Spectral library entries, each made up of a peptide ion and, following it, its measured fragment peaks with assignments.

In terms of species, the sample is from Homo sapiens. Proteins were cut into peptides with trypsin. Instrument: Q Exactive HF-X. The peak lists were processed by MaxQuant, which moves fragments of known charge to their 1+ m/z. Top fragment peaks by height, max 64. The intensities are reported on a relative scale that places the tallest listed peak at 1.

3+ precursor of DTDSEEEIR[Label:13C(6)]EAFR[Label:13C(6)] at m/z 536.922
214.988 (0.020)
217.082 (0.079) <b(2)>
259.093 (0.013) <int EE>
314.098 (0.046) <b(3)-H2O>
328.207 (0.011) <y(2)>
332.109 (0.012) <b(3)>
345.708 (0.013) <y(5)++>
398.961 (0.010)
399.243 (0.027) <y(3)>
510.294 (0.031)
528.288 (0.025) <y(4)>
673.384 (0.025) <y(5)-NH3>
747.362 (0.020) <y(12)++>
786.466 (0.025) <y(6)-NH3>
803.494 (0.126) <y(6)>
915.508 (0.024) <y(7)-NH3>
932.536 (0.055) <y(7)>
1043.565 (0.022) <y(8)-H2O>
1044.556 (0.027) <y(8)-NH3>
1061.579 (0.180) <y(8)>
1097.523 (0.016)
1172.610 (0.044) <y(9)-H2O>
1184.550 (0.014)
1190.620 (0.169) <y(9)>
1212.545 (0.025)
1259.636 (0.033) <y(10)-H2O>
1277.653 (0.685) <y(10)>
1374.668 (0.156) <y(11)-H2O>
1392.679 (1.000) <y(11)>
1426.732 (0.013)
1503.709 (0.044)
1544.743 (0.031)
Reliability: 99%